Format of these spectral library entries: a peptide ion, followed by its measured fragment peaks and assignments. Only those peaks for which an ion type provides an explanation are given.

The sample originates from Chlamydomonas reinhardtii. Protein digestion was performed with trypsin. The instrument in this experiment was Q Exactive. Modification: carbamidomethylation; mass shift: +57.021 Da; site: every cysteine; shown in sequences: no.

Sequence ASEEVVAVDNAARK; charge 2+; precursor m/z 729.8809
288.120 <98> <b3>, 346.126 <281> <internal SEE>, 358.163 <148> <internal EEV>, 445.280 <283> <y4>, 498.216 <141> <b5-H2O>,
516.231 <619> <b5>, 615.292 <139> <b6>, 674.356 <441> <y6>, 686.326 <300> <b7>, 773.423 <733> <y7>,
844.469 <999> <y8>, 900.438 <149> <b9>, 925.508 <142> <y9-H2O>, 943.536 <381> <y9>
Match confidence: secure, 99%